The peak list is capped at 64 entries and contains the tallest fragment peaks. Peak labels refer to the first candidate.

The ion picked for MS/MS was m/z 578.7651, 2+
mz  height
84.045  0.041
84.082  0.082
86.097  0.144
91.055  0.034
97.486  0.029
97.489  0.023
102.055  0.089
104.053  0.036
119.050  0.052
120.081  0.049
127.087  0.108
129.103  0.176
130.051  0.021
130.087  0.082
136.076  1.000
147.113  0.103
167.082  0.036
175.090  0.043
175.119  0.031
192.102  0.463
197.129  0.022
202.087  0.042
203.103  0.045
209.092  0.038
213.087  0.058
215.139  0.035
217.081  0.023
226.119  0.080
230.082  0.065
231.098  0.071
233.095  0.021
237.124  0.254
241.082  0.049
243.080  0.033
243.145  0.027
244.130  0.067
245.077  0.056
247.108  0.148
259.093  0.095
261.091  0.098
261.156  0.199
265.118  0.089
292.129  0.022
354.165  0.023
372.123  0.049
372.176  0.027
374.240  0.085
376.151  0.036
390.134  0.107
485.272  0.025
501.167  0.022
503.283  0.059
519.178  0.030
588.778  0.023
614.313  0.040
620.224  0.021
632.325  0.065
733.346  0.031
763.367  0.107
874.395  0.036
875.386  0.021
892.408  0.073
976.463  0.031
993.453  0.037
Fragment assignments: imm(Y) (136.076), a2 (237.124), y2 (261.156), y1-H2O (129.103), b2-H2O (247.108), imm(L/I) (86.097), internal EME (390.134), y6 (763.367), y1 (147.113), internal EM (261.091), internal EE (259.093), b2 (265.118), imm(E) (102.055), y3 (374.240), y1-NH3 (130.087), imm(K-NH3) (84.082), y7 (892.408), internal TE (231.098), y2-NH3 (244.130), y5 (632.325), y4 (503.283), internal TE-H2O (213.087), internal EE-H2O (241.082), internal EME-H2O (372.123), internal TE-CO (203.103), imm(E-H2O) (84.045), y5-H2O (614.313), y8 (993.453), b3-H2O (376.151), y7-H2O (874.395), imm(M) (104.053), internal EM-H2O (243.080), internal EMEE (519.178), internal EEL (372.176), y2-H2O (243.145), y4-H2O (485.272), internal EEL-H2O (354.165), y7-NH3 (875.386), internal EM-CO (233.095)
Proposed peptide: YTEMEELNK (0.99)
Formula: C49H77N11O19S
Monoisotopic mass: 1155.5118 Da
Mass error: +3.3 ppm
Bonds covered: 8 of 8
Observed mass: 1155.516 Da

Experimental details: Peptides were generated by digestion with trypsin. Precursors were fragmented using HCD; instrument: Q Exactive.